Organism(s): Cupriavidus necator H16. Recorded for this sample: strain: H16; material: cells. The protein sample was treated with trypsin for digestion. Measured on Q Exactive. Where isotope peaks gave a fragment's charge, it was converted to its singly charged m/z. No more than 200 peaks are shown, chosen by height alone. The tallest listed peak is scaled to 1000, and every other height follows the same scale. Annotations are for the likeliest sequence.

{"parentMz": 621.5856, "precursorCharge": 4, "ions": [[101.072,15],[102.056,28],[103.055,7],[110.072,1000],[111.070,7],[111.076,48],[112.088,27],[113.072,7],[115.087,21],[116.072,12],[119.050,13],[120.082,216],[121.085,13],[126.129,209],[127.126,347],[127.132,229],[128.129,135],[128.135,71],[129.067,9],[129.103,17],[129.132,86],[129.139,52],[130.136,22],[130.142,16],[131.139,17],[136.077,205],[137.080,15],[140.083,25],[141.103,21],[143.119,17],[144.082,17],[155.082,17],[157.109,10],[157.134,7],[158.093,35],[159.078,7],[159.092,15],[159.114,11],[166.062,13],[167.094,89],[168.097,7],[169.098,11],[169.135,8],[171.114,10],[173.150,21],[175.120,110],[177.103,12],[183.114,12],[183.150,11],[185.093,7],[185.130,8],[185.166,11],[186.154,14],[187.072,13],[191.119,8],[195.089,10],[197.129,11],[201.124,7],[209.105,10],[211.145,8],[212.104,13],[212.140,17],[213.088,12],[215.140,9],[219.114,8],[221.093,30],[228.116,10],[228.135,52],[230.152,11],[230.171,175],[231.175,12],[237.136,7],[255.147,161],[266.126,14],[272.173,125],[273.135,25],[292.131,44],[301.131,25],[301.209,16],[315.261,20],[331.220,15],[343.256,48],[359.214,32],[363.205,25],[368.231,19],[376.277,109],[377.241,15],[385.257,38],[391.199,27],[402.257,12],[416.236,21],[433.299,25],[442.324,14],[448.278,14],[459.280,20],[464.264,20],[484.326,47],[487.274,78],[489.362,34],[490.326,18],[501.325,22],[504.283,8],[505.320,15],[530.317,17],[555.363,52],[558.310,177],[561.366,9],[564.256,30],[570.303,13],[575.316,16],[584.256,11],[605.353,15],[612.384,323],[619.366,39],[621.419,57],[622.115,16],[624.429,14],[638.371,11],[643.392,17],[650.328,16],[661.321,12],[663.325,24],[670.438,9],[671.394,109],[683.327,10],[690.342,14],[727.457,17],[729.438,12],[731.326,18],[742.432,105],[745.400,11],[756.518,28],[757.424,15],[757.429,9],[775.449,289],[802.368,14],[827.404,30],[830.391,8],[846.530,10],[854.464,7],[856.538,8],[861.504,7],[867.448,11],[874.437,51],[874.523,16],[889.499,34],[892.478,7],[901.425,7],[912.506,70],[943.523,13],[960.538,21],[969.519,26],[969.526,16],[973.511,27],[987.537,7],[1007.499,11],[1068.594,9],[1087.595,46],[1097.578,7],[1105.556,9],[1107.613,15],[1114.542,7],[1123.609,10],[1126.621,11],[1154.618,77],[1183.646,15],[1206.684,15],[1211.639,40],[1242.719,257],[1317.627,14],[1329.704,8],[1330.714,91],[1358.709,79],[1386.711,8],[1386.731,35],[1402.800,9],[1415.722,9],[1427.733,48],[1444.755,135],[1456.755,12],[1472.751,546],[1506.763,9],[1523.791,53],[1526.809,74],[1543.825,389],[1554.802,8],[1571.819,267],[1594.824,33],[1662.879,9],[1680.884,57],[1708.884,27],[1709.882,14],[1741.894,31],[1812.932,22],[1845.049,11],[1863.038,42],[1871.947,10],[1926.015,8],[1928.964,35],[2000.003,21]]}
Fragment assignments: 175.120 -> y1 +R, 272.173 -> y2 +P, 385.257 -> y3 +I, 484.326 -> y4 +V, 555.363 -> y5 +A, 612.384 -> y6 +G, 775.449 -> y7 +Y, 912.506 -> y8 +H, 1329.704 -> y12, 1523.791 -> y13 +H(+57.02), 1594.824 -> y14 +A, 1741.894 -> y15 +F, 1812.932 -> y16 +A, 1926.015 -> y17 +L, 359.214 -> b1 +(+229.16)-E, 416.236 -> b2 +G, 487.274 -> b3 +A, 558.310 -> b4 +A, 671.394 -> b5 +L, 742.432 -> b6 +A, 889.499 -> b7 +F, 960.538 -> b8 +A, 1154.618 -> b9 +H(+57.02), 1211.639 -> b10 +G, 1358.709 -> b11 +F, 1472.751 -> b12 +N, 1571.819 -> b13 +V, 1708.884 -> b14 +H, 570.303 -> b14+++, 1871.947 -> b15 +Y, 1928.964 -> b16 +G, 2000.003 -> b17 +A, 157.109 -> y1-H2O, 158.093 -> y1-NH3, 255.147 -> y2-NH3, 368.231 -> y3-NH3, 1506.763 -> y13-NH3, 1554.802 -> b13-NH3, 1097.578 -> b19-H2O++, 331.220 -> a1, 459.280 -> a3, 530.317 -> a4, 861.504 -> a7, 1126.621 -> a9, 1183.646 -> a10, 1330.714 -> a11, 1444.755 -> a12, 1543.825 -> a13, 1680.884 -> a14, 101.072 -> int GA-CO, 129.067 -> int GA, 143.119 -> int AV-CO, 157.134 -> int AL-CO, 171.114 -> int AV, 183.150 -> int IP-CO, 185.130 -> int AL, 191.119 -> int AF-CO, 211.145 -> int IP, 219.114 -> int AF, 221.093 -> int YG, 228.135 -> int GAV, 237.136 -> int VH, 266.126 -> int AH(+57.02), 273.135 -> int HY-CO, 292.131 -> int YGA, 301.131 -> int HY, 391.199 -> int YGAV, 102.056 -> immonium E, 110.072 -> immonium H, 112.088 -> immonium R-NH3, 120.082 -> immonium F, 136.077 -> immonium Y, 230.171 -> intact tag, 126.129 -> tag reporter, 127.126 -> tag reporter, 127.132 -> tag reporter, 128.129 -> tag reporter, 128.135 -> tag reporter, 129.132 -> tag reporter, 129.139 -> tag reporter, 130.136 -> tag reporter, 130.142 -> tag reporter, 131.139 -> tag reporter, 111.076 -> immonium H 13C, 121.085 -> immonium F 13C, 137.080 -> immonium Y 13C, 231.175 -> intact tag 13C, 1709.882 -> b14 13C
Candidate: (+229.16)-EGAALAFAH(+57.02)GFNVHYGAVIPR - 65%; else other - 35%
Precursor neutral mass: 2482.313 Da